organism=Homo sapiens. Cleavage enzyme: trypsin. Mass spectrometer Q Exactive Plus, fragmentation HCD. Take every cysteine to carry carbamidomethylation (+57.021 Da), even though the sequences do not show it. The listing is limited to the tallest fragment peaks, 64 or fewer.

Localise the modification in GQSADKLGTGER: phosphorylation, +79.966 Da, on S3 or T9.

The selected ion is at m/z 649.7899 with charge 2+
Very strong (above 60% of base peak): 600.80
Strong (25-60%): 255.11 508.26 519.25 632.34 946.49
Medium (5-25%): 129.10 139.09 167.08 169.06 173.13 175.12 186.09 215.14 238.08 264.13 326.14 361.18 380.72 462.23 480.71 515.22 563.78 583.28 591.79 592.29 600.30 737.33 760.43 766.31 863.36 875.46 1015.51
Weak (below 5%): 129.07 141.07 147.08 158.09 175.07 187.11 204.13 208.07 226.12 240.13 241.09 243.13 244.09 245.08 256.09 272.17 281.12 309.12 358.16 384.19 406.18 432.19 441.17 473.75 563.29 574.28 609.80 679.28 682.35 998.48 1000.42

So it is S3: GQS[Phospho]ADKLGTGER. The signal assigned to y5 at 519.25, y6 at 632.34 and y9 at 946.49 is compatible with S3 and not with T9.

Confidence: near certain, 99%
Matched peaks: 175.12 (y1) | 361.18 (y3) | 462.23 (y4) | 519.25 (y5) | 632.34 (y6) | 760.43 (y7) | 380.72 (y7++) | 875.46 (y8) | 946.49 (y9) | 473.75 (y9++) | 186.09 (b2) | 1015.51 (y10-H3PO4) | 508.26 (y10-H3PO4++) | 169.06 (b2-NH3) | 255.11 (b3-H3PO4) | 326.14 (b4-H3PO4) | 441.17 (b5-H3PO4) | 682.35 (b7-H3PO4) | 158.09 (a2) | 600.80 (precursor-H3PO4++)